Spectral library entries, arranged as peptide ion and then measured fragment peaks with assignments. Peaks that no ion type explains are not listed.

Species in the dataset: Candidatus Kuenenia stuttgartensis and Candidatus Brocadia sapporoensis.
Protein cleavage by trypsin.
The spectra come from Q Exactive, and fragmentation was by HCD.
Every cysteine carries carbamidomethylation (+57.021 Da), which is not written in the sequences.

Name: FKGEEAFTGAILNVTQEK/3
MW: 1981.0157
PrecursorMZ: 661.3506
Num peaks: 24
147.113 270 y1
158.093 103 b3-H2O(2+)
230.115 330 int TGA
242.151 109 int GAI
258.146 217 y2-H2O
276.153 184 y2
327.204 110 int LNV
359.157 150 int TQE
386.205 240 y3-H2O
387.193 215 y3-NH3
404.216 149 y3
505.264 844 y4
591.284 109 b5
604.330 426 y5
718.377 999 y6
809.389 161 b7
814.445 107 y7-NH3
831.461 813 y7
944.552 157 y8
967.452 257 b9
1020.483 116 b10-H2O
1038.493 544 b10
1072.596 110 y10
1151.576 202 b11
Confidence: 99%

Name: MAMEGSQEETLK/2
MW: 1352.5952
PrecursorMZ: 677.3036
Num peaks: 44
129.102 134 y1-H2O
130.086 100 y1-NH3
145.061 22 int GS
147.112 206 y1
175.090 920 a2
187.144 27 int TL-CO
203.084 999 b2
213.086 21 int ET-H2O
215.138 27 int TL
216.097 22 int SQ
231.097 25 int ET
233.095 225 int ME-CO
241.081 37 int EE-H2O
243.079 28 int ME-H2O
255.108 23 int GSQ-H2O
258.108 47 int QE
259.092 40 int EE
260.196 115 y2
261.090 230 int ME
273.118 39 int GSQ
318.111 62 int MEG
332.127 59 int AME
334.124 142 b3
342.129 46 int EET-H2O
345.140 25 int SQE
360.139 31 int EET
361.243 214 y3
387.150 33 int QEE
402.161 32 int EGSQ
463.166 28 b4
472.275 42 y4-H2O
490.286 153 y4
601.317 27 y5-H2O
619.328 125 y5
729.377 24 y6-H2O
730.360 39 y6-NH3
747.387 51 y6
834.418 102 y7
873.428 56 y8-H2O
891.439 544 y8
1002.471 122 y9-H2O
1020.482 335 y9
1151.522 196 y10
1222.560 101 y11
Confidence: 99%